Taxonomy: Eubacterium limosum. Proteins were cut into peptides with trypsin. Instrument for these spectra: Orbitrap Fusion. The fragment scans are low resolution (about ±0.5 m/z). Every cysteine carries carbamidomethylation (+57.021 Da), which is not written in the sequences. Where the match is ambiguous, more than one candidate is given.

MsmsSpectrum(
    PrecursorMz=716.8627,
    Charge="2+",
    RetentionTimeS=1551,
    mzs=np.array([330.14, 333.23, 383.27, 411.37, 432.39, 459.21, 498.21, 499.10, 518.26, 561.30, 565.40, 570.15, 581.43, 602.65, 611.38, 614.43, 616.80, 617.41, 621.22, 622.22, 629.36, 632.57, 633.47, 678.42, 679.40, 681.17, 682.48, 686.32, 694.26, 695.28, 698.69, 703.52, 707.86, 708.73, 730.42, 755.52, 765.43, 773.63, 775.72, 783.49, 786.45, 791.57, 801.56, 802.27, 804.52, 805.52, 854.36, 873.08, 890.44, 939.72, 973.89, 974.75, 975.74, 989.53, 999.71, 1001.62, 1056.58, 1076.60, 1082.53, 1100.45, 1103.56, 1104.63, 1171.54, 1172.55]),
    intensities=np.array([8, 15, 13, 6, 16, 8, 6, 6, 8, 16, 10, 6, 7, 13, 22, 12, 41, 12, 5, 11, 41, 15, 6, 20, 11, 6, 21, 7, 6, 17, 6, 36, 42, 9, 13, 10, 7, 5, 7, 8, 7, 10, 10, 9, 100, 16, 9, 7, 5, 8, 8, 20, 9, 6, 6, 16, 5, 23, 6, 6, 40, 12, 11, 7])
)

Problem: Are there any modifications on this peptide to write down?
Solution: No, there is none to report.

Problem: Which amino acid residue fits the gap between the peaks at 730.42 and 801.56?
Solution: The peaks are 71.14 apart, matching alanine (A) with residue mass 71.04.

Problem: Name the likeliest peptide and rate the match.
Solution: SIEEGITAAEVADK, 0.99

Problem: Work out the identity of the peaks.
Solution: b3 330.14, y3 333.23, y4 432.39, b4 459.21, b5-H2O 498.21, y5 561.30, b6-H2O 611.38, y6-H2O 614.43, y12++ 616.80, b6 629.36, y6 632.57, y6 13C 633.47, y7 703.52, precursor-H2O++ 707.86, b7 730.42, b8-H2O 783.49, y8-H2O 786.45, b8 801.56, y8 804.52, y8 13C 805.52, y10 974.75, y10 13C 975.74, b10 1001.62, b11-H2O 1082.53, y11 1103.56, y11 13C 1104.63, b12 1171.54, b12 13C 1172.55

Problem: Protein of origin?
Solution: Cysteine--tRNA ligase (cysS, A0AAC9QVI0), residues 77 to 90.